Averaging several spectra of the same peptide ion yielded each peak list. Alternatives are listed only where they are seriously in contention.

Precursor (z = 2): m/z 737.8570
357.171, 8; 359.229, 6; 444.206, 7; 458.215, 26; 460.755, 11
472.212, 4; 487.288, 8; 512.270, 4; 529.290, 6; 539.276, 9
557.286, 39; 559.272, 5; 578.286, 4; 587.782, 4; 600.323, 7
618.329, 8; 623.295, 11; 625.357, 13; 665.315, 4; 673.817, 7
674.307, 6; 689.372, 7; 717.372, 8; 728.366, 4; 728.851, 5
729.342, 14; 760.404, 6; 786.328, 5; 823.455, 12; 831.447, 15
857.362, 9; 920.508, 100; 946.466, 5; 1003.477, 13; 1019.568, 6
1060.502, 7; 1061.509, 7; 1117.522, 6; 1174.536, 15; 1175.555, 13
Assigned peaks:
359.229,y3
472.212,b7
487.288,y4
559.272,y12^2
587.782,y13^2
618.329,y5
623.295,y14^2
665.315,y15-NH3^2
673.817,y15^2
674.307,y15^2 isotope
689.372,y6
728.851,precursor-H2O^2
729.342,precursor-NH3^2
760.404,y7
786.328,b11
831.447,y8
857.362,b12
946.466,y9
1003.477,y10
1060.502,y11
1061.509,y11 isotope
1117.522,y12
1174.536,y13
1175.555,y13 isotope
Candidate: AGTAGGGGDAAAMQALR
Probability: 0.99
Calculated mass: 1473.6994 Da
Matched intensity: 42%
Cleavages seen: 13 of 16

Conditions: The sample was sourced from Zea mays. Fragmentation = CID.